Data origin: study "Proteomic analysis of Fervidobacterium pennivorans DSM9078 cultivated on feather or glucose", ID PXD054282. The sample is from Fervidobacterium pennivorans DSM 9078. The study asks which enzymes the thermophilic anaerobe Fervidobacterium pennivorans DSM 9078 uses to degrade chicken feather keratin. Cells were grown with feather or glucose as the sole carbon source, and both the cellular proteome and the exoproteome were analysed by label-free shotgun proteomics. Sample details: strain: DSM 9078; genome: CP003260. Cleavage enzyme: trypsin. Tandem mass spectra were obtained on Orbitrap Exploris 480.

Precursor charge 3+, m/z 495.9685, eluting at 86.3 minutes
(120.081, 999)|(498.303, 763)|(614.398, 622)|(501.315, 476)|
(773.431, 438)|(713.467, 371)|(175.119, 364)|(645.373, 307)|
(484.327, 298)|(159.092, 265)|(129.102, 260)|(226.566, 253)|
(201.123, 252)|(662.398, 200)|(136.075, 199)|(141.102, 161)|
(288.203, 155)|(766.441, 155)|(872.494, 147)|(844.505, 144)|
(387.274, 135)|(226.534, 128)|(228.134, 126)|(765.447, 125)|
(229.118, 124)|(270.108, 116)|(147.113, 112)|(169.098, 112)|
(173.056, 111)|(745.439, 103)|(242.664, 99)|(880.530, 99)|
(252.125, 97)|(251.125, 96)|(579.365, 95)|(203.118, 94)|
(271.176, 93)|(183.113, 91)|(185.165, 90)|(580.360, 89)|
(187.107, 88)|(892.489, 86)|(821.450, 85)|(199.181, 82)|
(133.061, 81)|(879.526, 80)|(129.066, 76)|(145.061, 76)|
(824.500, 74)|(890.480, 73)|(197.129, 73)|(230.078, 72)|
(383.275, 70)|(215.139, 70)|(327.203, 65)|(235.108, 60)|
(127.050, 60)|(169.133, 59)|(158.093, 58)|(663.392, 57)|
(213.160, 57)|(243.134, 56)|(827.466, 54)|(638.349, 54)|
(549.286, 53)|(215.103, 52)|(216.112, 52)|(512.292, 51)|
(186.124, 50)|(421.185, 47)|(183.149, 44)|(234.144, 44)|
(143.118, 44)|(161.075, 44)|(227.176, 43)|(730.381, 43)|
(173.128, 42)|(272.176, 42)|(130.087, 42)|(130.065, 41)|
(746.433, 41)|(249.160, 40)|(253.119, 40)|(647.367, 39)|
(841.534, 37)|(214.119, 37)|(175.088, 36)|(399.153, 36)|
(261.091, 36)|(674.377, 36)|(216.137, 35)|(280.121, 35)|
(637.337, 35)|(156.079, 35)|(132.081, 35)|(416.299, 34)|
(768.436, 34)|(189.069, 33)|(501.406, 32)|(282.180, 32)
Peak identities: 175.119: y1+ +R, 288.203: y2+ +L, 387.274: y3+ +V, 501.315: y4+ +N, 614.398: y5+ +L, 713.467: y6+ +V, 841.534: y7+ +Q, 383.275: b3+ +RIL, 498.303: b4+ +D, 645.373: b5+ +F, 773.431: b6+ +Q, 872.494: b7+ +V, 158.093: y1-NH3+, 271.176: y2-NH3+, 824.500: y7-NH3+, 745.439: a6+, 844.505: a7+, 185.165: internal VL-CO, 186.124: internal NV-CO, 199.181: internal IL-CO, 201.123: internal LD-CO, 213.160: internal VL, 214.119: internal NV, 227.176: internal IL, 228.134: internal QV, 229.118: internal LD, 327.203: internal VLN, 120.081: immonium F
Matches:
1. RILDFQVLNVLR, probability 99%
Modified residues: none
Molecular formula: C68H116N20O17
Monoisotopic mass: 1484.8827 Da
Mass error: +0.6 ppm
Source protein: histidine kinase (Ferpe_0203, H9UA11)
Location: 33-44
Stretches of unproven order: R1-L3